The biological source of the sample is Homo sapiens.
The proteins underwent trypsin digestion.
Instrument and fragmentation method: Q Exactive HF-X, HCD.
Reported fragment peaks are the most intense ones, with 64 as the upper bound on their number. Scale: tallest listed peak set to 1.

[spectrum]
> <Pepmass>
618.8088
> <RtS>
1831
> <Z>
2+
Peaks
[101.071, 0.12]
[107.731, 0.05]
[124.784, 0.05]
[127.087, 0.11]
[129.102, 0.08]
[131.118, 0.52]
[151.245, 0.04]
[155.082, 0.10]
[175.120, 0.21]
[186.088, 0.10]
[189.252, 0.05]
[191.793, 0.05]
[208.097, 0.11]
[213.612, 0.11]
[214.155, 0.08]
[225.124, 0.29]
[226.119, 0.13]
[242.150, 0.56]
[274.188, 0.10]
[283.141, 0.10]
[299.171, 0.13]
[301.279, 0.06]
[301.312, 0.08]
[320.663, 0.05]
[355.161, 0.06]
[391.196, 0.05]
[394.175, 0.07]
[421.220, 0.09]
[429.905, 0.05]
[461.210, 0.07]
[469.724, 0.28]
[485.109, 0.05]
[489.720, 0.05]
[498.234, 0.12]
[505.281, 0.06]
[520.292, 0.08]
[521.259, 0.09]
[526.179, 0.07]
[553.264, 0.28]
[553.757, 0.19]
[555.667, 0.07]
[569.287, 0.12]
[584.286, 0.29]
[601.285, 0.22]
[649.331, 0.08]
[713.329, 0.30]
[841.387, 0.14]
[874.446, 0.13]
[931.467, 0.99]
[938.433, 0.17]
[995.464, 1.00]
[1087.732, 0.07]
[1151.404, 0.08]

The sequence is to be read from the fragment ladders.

The precursor appears at m/z 618.8088 with charge 2+; its neutral mass is 1235.603 Da.

The y ladder begins at 19.018 (water plus a proton) and is read from the C-terminus:
y1 175.120: +156.102 = R
y2 274.188: +99.068 = V
y3 421.220: +147.032 = M(+15.99)
y4 584.286: +163.066 = Y
y5 713.329: +129.043 = E
y6 841.387: +128.058 = Q
y7 938.433: +97.046 = P
y8 995.464: +57.031 = G
Final y -> MH+: 241.15 = a gap that fits L/I + Q (order open)

The b ladder begins at 1.007 (a proton) and is read from the N-terminus:
b2 242.150: +241.143 = a gap that fits L/I + Q (order open)
b3 299.171: +57.021 = G

Result: [241.143]GPQEYM[Oxidation]VR, incomplete where a mass is shown.

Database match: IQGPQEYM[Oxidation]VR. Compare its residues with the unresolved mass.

Gap 241.143 -> IQ (241.143)
Its calculated mass is 1235.597 Da, and the precursor gives 1235.603.

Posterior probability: 99%
Peak assignments: 101.071 is immonium Q, 127.087 is internal GP-CO, 155.082 is internal GP, 175.120 is y1, 186.088 is internal QG, 214.155 is a2, 225.124 is b2-NH3, 226.119 is internal PQ, 242.150 is b2, 274.188 is y2, 283.141 is internal QGP, 299.171 is b3, 355.161 is internal PQE, 421.220 is y3, 461.210 is y7-NH3^2+, 469.724 is y7^2+, 489.720 is y8-NH3^2+, 498.234 is y8^2+, 520.292 is y4-CH4SO, 553.264 is y9-H2O^2+, 584.286 is y4, 649.331 is y5-CH4SO, 713.329 is y5, 841.387 is y6, 874.446 is y7-CH4SO, 931.467 is y8-CH4SO, 938.433 is y7, 995.464 is y8